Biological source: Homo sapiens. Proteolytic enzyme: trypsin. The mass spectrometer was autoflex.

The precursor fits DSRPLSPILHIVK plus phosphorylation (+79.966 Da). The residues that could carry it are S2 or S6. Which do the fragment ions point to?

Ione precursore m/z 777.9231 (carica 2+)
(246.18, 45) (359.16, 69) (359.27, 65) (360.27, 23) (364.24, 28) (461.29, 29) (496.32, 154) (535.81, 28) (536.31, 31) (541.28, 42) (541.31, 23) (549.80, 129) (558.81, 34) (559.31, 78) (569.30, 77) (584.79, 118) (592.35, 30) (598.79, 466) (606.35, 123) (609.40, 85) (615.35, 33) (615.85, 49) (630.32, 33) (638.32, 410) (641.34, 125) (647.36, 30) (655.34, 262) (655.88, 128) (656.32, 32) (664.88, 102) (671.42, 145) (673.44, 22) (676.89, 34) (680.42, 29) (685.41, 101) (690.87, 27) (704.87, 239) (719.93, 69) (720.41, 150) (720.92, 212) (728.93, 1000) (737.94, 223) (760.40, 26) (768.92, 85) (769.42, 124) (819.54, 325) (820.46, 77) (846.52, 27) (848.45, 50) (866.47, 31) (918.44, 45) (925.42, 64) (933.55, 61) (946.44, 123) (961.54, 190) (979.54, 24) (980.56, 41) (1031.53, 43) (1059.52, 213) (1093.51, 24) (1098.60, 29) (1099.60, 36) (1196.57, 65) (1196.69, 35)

S6 accounts for b3 at 359.16, b5 at 569.30 and y10 at 1196.69, which S2 cannot do. Modification site S6, peptide DSRPLS(+79.97)PILHIVK.

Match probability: 0.99
Explained peaks:
- y2, 246.18
- b3, 359.16
- y3, 359.27
- PILH internal, 461.29
- y4, 496.32
- y9-H2O 2+, 541.31
- b10-H3PO4 2+, 549.80
- b5, 569.30
- b10 2+, 598.79
- b11-H3PO4 2+, 606.35
- y5, 609.40
- b6-H3PO4, 638.32
- b11 2+, 655.34
- b12-H3PO4 2+, 655.88
- y12-H3PO4 2+, 671.42
- PILHIV internal, 673.44
- y11 2+, 676.89
- b12 2+, 704.87
- y12 2+, 720.41
- y12 2+ iso1, 720.92
- prec-H3PO4 2+, 728.93
- prec-H2O 2+, 768.92
- prec-NH3 2+, 769.42
- y7, 819.54
- b8-H3PO4, 848.45
- a8, 918.44
- b8, 946.44
- b9-H3PO4, 961.54
- a9, 1031.53
- b9, 1059.52
- b10-H3PO4, 1098.60
- b10-H3PO4 iso1, 1099.60
- b10, 1196.57
- y10, 1196.69